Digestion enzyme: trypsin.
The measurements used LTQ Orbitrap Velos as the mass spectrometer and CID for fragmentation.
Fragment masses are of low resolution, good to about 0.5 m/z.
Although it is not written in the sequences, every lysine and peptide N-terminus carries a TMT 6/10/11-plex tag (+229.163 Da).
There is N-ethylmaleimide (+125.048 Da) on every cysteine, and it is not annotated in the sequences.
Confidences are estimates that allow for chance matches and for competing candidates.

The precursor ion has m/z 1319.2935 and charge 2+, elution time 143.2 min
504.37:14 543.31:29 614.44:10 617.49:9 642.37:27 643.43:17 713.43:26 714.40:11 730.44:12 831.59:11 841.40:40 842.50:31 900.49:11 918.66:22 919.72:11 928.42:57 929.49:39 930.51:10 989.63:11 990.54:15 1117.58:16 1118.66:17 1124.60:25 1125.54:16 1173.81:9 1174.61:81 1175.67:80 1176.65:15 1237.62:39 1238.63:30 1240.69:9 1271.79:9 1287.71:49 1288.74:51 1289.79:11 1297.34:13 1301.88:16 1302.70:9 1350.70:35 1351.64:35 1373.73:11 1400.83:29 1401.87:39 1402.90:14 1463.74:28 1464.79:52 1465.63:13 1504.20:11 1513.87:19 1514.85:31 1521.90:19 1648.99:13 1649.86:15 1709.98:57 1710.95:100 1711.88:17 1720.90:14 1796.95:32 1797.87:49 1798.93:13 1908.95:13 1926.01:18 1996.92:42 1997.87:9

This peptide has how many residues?
Residue count: 22.

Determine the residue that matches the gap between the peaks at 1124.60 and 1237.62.
A gap of 113.02 fits leucine or isoleucine (L/I), residue mass 113.08.

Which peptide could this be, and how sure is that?
1. NAQVAQSPVLLLGGAASTLLQK, probability 0.99

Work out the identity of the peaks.
504.37 [y_2]; 543.31 [b_3]; 617.49 [y_3]; 642.37 [b_4]; 713.43 [b_5 or y_4-NH3]; 730.44 [y_4]; 831.59 [y_5]; 841.40 [b_6]; 900.49 [y_6-H2O or a_7]; 918.66 [y_6]; 919.72 [y_6 isotope]; 928.42 [b_7]; 929.49 [b_7 isotope]; 989.63 [y_7]; 1117.58 [y_9]; 1124.60 [b_9]; 1125.54 [b_9 isotope]; 1174.61 [y_10]; 1237.62 [b_10]; 1238.63 [b_10 isotope]; 1287.71 [y_11]; 1350.70 [b_11]; 1351.64 [b_11 isotope]; 1400.83 [y_12]; 1463.74 [b_12]; 1513.87 [y_13]; 1648.99 [b_15]; 1649.86 [b_15 isotope]; 1709.98 [y_15]; 1796.95 [y_16]

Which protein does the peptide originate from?
2-hydroxyacyl-CoA lyase 2 (Ilvbl, Q8BU33), residues 135 to 156.

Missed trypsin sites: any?
None.

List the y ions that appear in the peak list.
y2, y3, y4, y5, y6, y7, y9, y10, y11, y12, y13, y15 and y16.

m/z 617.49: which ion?
m/z: 617.49 | Ion: y_3 | Description: the last 3 residues (LQK), charge 1+